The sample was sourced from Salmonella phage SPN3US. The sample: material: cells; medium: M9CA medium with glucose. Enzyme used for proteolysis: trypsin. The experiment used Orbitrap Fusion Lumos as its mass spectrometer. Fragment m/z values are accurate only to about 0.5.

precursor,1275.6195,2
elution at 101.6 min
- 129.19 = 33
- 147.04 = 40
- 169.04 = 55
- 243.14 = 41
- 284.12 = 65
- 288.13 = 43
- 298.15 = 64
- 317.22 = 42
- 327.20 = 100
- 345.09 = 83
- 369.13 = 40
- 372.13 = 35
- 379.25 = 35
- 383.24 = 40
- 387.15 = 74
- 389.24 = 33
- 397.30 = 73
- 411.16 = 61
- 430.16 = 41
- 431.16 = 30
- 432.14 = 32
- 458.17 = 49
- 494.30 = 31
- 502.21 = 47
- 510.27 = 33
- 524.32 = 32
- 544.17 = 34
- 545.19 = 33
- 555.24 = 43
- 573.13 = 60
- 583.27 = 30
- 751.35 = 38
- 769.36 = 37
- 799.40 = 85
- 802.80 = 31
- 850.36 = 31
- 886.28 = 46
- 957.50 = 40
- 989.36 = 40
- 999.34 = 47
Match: KC[Carbamidomethyl]SMIEHIMQSMQFPAELIEK
Conf.: probable, 90%
Elemental formula: C110H180N28O33S4; Precursor error: +3.7 ppm; Cleavages seen: 6 of 20; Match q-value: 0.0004
Fragment assignments: [(147.04, "y1 +K"), (389.24, "y3 +IE"), (502.21, "y4 +L"), (799.40, "y7 +PAE"), (886.28, "b7"), (999.34, "b8 +I")]